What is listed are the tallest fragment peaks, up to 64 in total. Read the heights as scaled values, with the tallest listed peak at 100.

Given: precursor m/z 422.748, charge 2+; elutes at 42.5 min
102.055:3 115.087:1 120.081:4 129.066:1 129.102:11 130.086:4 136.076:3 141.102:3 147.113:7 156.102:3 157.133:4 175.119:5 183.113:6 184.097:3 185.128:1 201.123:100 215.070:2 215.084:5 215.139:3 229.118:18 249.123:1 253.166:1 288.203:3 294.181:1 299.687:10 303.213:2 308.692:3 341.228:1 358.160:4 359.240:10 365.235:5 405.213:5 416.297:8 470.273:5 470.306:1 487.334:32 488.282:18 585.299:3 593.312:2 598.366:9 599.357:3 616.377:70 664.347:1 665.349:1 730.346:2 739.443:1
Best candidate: DLEALRK
Probability correct: 0.99
Molecular formula: C36H65N11O12; Share of listed intensity explained: 76%; Cleavages seen: 6 of 6; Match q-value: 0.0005; From protein: Large ribosomal subunit protein uL10 (rplJ, B9L7J4); Protein positions: 35-41; Observed mass: 843.481 Da
Fragment assignments:
  201.123 a2
  616.377 y5
  487.334 y4
  229.118 b2
  129.102 y1-H2O
  299.687 y5-H2O++
  598.366 y5-H2O
  416.297 y3
  147.113 y1
  365.235 y6++
  470.273 internal EALR
  358.160 b3
  157.133 internal AL-CO
  130.086 y1-NH3
  102.055 imm E
  308.692 y5++
  303.213 y2
  341.228 internal ALR
  470.306 y4-NH3
  185.128 internal AL

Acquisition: The sample is from Nautilia sp. PV-1. Cells lysed in Laemmli buffer with sonication and urea, SDS-PAGE gel bands trypsin-digested, peptides desalted on a precolumn and separated on a 75 µm nano column; label-free spectral counting on Q Exactive HF with nanoelectrospray. Sample details: strain: PV-1; material: cells; genome: NZ_CP026530. Protease used: trypsin. Measured on Q Exactive HF.